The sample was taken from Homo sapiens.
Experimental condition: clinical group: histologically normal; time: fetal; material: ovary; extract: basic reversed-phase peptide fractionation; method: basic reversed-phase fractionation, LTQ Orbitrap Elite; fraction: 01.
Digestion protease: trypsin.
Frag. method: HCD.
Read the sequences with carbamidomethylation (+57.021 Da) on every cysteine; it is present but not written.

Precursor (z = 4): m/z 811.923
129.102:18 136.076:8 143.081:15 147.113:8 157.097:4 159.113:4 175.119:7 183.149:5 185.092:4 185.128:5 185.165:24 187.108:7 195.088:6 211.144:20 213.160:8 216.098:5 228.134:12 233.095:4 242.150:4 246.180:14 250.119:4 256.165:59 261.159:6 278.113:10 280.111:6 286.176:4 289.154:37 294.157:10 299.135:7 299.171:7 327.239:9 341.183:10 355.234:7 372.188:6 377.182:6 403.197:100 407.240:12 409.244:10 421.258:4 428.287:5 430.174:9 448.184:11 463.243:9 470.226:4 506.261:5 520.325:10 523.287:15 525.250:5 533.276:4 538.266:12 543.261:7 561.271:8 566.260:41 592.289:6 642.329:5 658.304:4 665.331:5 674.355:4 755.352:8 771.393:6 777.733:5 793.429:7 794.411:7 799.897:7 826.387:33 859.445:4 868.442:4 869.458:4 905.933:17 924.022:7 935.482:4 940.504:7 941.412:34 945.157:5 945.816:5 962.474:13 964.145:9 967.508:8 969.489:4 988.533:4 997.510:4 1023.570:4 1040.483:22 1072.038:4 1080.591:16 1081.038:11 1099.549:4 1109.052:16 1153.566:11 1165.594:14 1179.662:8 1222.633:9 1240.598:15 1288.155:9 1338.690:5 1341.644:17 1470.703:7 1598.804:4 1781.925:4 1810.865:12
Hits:
- AALVGGTTMIIGHVLPDKETSLVDAYEKCR (confident, 99%)
Formula: C141H234N38O45S2 | Explained intensity: 38% | Bonds covered: 19 of 29 | Protein's organism: Homo sapiens | Precursor neutral mass: 3243.663 Da
Peak annotations:
256.165,b3
941.412,y7
826.387,y6
1040.483,y8
905.933,y15++
1341.644,y11
1109.052,y19++
143.081,b2
1240.598,y10
1165.594,y20++
962.474,y16++
407.240,internal IGHV
1810.865,y15
1153.566,y9
294.157,internal GHV
341.183,internal PDK
964.145,y26+++
327.239,a4
463.243,y3
136.076,immonium Y
755.352,y5
799.897,y13++
175.119,y1
355.234,b4
1470.703,y12
592.289,y4
216.098,internal GGT
470.226,internal PDKE
658.304,internal PDKETS
1072.038,y18-NH3++
421.258,internal IIGH